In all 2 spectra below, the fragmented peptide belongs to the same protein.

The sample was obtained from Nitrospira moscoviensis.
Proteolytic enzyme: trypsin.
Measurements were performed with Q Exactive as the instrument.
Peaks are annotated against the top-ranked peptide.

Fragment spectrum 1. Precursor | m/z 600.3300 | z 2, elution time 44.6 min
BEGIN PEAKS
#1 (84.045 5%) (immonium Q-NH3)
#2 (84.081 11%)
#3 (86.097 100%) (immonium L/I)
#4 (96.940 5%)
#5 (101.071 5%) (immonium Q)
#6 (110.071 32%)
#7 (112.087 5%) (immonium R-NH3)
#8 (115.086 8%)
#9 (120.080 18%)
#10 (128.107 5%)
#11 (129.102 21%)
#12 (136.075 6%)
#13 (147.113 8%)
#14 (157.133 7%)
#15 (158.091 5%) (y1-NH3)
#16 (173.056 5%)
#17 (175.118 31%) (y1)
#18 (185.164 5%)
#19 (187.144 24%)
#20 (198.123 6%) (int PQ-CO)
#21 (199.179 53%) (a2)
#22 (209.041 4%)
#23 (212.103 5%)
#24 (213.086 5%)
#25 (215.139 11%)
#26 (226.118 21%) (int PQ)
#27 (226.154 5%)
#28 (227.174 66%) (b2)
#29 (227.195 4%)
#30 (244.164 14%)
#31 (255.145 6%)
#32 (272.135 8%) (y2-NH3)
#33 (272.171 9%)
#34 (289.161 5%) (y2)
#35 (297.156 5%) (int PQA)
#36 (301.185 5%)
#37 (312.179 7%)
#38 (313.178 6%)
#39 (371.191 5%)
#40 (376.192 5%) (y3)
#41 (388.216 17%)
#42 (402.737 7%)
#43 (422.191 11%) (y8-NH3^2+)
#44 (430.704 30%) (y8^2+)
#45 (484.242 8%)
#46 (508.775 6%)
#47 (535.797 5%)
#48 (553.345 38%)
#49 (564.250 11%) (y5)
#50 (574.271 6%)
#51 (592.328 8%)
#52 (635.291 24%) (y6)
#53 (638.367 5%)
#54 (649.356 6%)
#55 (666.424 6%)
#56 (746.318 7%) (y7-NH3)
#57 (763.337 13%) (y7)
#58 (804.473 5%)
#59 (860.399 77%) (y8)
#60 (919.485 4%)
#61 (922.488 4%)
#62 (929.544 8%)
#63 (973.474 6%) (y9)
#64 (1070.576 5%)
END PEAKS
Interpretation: ILIPQAGMSNR, 99%

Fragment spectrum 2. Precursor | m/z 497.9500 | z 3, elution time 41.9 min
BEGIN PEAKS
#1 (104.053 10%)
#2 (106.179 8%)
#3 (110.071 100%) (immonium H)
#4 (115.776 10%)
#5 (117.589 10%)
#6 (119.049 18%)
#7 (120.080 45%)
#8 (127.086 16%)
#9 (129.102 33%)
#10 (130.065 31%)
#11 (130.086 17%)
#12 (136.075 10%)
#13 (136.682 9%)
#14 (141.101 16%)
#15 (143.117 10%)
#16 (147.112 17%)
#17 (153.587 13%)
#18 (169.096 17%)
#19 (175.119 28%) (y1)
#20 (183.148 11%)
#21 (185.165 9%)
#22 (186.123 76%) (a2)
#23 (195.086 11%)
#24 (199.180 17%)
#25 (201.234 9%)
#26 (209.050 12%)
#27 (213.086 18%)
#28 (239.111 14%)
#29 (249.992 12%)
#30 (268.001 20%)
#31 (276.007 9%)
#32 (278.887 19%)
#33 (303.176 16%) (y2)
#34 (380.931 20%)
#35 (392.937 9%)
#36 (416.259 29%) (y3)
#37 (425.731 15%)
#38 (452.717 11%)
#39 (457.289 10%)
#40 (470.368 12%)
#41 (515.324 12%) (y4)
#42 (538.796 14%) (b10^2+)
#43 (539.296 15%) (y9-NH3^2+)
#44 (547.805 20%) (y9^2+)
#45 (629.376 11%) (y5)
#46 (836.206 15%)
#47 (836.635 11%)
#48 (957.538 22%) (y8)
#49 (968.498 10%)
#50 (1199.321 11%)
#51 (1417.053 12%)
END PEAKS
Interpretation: NVAIHTNLNVIQR, 99%

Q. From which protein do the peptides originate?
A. histidine kinase (NITMOv2_2894, A0A0K2GEB0).

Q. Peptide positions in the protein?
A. ILIPQAGMSNR (167-177), NVAIHTNLNVIQR (321-333).

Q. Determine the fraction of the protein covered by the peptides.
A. Covered: 24 of 780 residues = 3%.